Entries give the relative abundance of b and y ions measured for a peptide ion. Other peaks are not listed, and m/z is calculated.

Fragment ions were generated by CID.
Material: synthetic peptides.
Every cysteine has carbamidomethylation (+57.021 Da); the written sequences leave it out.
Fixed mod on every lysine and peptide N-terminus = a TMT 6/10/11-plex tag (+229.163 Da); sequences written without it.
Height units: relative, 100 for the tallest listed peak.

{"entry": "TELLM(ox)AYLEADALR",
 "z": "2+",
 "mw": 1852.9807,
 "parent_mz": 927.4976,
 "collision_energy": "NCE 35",
 "mz": [288.203, 331.218, 359.240, 460.260, 474.267, 475.751, 545.304, 573.345, 674.347, 686.429, 697.871, 762.392, 787.431, 833.464, 904.501, 950.494, 1021.531, 1067.564, 1168.567, 1180.649, 1281.651, 1309.691, 1380.728, 1394.735, 1495.755, 1523.777, 1566.792, 1679.876],
 "intensity": [2, 13, 99, 66, 11, 1, 76, 73, 22, 100, 1, 5, 34, 40, 49, 52, 61, 35, 33, 23, 29, 35, 7, 22, 56, 13, 7, 11],
 "ion": ["y2", "b1", "y3", "b2", "y4", "y8 2+", "y5", "b3", "y6", "b4", "y12 2+", "y13 2+", "y7", "b5", "b6", "y8", "y9", "b7", "y10", "b8", "y11", "b9", "b10", "y12", "b11", "y13", "b12", "b13"]}

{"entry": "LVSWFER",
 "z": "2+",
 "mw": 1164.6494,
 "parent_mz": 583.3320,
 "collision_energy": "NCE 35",
 "mz": [175.119, 304.162, 343.254, 442.323, 451.230, 529.355, 637.309, 715.434, 724.341, 823.410, 862.502, 991.545],
 "intensity": [18, 3, 37, 27, 4, 35, 12, 61, 44, 79, 65, 100],
 "ion": ["y1", "y2", "b1", "b2", "y3", "b3", "y4", "b4", "y5", "y6", "b5", "b6"]}

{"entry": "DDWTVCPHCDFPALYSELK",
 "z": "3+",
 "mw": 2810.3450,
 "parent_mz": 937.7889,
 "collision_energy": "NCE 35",
 "mz": [345.197, 376.276, 460.224, 489.360, 491.295, 575.339, 618.402, 620.785, 646.303, 648.874, 700.800, 705.434, 706.387, 747.351, 758.313, 786.402, 831.848, 846.419, 854.932, 868.498, 880.374, 903.458, 915.893, 972.435, 981.582, 983.474, 1006.450, 1033.008, 1052.619, 1053.966, 1083.532, 1097.482, 1103.503, 1149.672, 1162.004, 1176.571, 1218.546, 1234.085, 1240.562, 1296.740, 1411.767, 1515.619, 1571.798, 1662.688, 1708.857],
 "intensity": [4, 14, 19, 11, 1, 3, 6, 15, 2, 4, 12, 30, 10, 5, 87, 2, 100, 27, 10, 43, 23, 24, 56, 36, 14, 11, 44, 1, 12, 27, 3, 7, 2, 94, 16, 23, 18, 6, 8, 27, 15, 7, 10, 3, 1],
 "ion": ["b1", "y1", "b2", "y2", "y6 2+", "y8 2+", "y3", "b8 2+", "b3", "y9 2+", "b9 2+", "y4", "y10 2+", "b4", "b10 2+", "y11 2+", "b11 2+", "b5", "y12 2+", "y5", "b12 2+", "y13 2+", "b13 2+", "b14 2+", "y6", "y14 2+", "b6", "y15 2+", "y7", "b15 2+", "y16 2+", "b16 2+", "b7", "y8", "b17 2+", "y17 2+", "b18 2+", "y18 2+", "b8", "y9", "y10", "b10", "y11", "b11", "y12"]}

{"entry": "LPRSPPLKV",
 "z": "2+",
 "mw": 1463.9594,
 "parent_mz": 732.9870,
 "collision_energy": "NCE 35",
 "mz": [342.224, 343.254, 391.771, 440.307, 475.344, 495.819, 561.863, 588.428, 596.408, 674.447, 683.440, 685.481, 782.534, 869.566, 990.630, 1122.720],
 "intensity": [2, 33, 2, 1, 11, 1, 34, 3, 19, 57, 100, 13, 56, 27, 8, 39],
 "ion": ["b4 2+", "b1", "y5 2+", "b2", "y2", "b7 2+", "y8 2+", "y3", "b3", "b8 2+", "b4", "y4", "y5", "y6", "b7", "y8"]}

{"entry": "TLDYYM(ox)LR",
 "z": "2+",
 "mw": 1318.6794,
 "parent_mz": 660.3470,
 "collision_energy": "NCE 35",
 "mz": [288.203, 331.218, 444.302, 495.242, 559.329, 598.302, 722.392, 761.365, 876.392, 885.456, 989.476, 1032.491, 1145.575],
 "intensity": [3, 8, 6, 1, 100, 23, 11, 50, 6, 15, 5, 9, 9],
 "ion": ["y2", "b1", "b2", "y7 2+", "b3", "y4", "b4", "y5", "y6", "b5", "y7", "b6", "b7"]}

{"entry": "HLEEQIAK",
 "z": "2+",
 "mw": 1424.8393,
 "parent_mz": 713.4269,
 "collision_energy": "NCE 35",
 "mz": [344.731, 367.229, 369.703, 376.276, 433.732, 447.313, 480.313, 490.274, 525.793, 530.316, 560.397, 609.356, 688.456, 738.398, 817.498, 866.457, 946.541, 979.541, 1050.578, 1059.625],
 "intensity": [6, 79, 5, 64, 5, 90, 56, 6, 4, 4, 40, 91, 65, 52, 74, 51, 95, 55, 36, 100],
 "ion": ["y4 2+", "b1", "b4 2+", "y1", "b5 2+", "y2", "b2", "b6 2+", "b7 2+", "y7 2+", "y3", "b3", "y4", "b4", "y5", "b5", "y6", "b6", "b7", "y7"]}

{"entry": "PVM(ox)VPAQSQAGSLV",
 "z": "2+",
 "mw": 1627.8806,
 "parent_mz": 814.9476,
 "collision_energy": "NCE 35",
 "mz": [375.224, 426.291, 446.261, 573.327, 574.320, 661.352, 672.395, 769.448, 789.410, 840.485, 957.500, 968.544, 1055.576, 1056.568, 1183.634, 1254.671, 1302.672, 1311.693, 1398.725],
 "intensity": [3, 3, 5, 18, 11, 16, 100, 21, 8, 18, 53, 32, 11, 11, 18, 11, 5, 3, 5],
 "ion": ["y4", "b2", "y5", "b3", "y6", "y7", "b4", "b5", "y8", "b6", "y10", "b7", "b8", "y11", "b9", "b10", "y13", "b11", "b12"]}

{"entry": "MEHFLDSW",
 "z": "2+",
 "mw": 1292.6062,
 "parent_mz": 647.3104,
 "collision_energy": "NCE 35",
 "mz": [205.097, 292.129, 387.694, 407.156, 444.236, 467.209, 490.253, 501.749, 520.240, 545.265, 627.312, 667.309, 774.381, 804.367, 887.465, 933.410, 1002.492, 1089.524],
 "intensity": [5, 10, 33, 3, 18, 1, 7, 74, 3, 100, 32, 4, 22, 3, 25, 1, 13, 3],
 "ion": ["y1", "y2", "b4 2+", "y3", "b5 2+", "y7 2+", "b2", "b6 2+", "y4", "b7 2+", "b3", "y5", "b4", "y6", "b5", "y7", "b6", "b7"]}

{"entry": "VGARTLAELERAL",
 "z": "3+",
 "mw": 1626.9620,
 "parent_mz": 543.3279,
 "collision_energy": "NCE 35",
 "mz": [307.203, 329.239, 357.727, 359.240, 386.260, 414.269, 449.787, 457.297, 488.283, 514.309, 570.851, 601.367, 621.862, 635.372, 650.373, 713.422, 730.409, 801.446, 914.531, 1015.578],
 "intensity": [24, 5, 5, 24, 5, 10, 14, 14, 14, 81, 29, 43, 19, 100, 43, 5, 29, 33, 10, 14],
 "ion": ["b4 2+", "b1", "b5 2+", "y3", "b2", "b6 2+", "b7 2+", "b3", "y4", "b8 2+", "b9 2+", "y5", "y11 2+", "b10 2+", "y12 2+", "b11 2+", "y6", "y7", "y8", "y9"]}

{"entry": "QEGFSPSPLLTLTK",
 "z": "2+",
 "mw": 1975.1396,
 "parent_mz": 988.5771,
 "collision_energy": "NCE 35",
 "mz": [358.229, 376.276, 477.323, 487.271, 544.293, 590.407, 691.361, 716.934, 778.393, 804.539, 809.966, 875.446, 917.623, 962.478, 1014.676, 1059.531, 1101.708, 1172.615, 1198.761, 1285.699, 1386.747, 1432.861, 1489.883, 1499.831, 1600.878, 1618.925],
 "intensity": [14, 19, 25, 31, 21, 19, 81, 1, 74, 19, 2, 3, 4, 31, 37, 2, 11, 19, 100, 78, 14, 10, 43, 15, 17, 27],
 "ion": ["b1", "y1", "y2", "b2", "b3", "y3", "b4", "y11 2+", "b5", "y5", "y13 2+", "b6", "y6", "b7", "y7", "b8", "y8", "b9", "y9", "b10", "b11", "y11", "y12", "b12", "b13", "y13"]}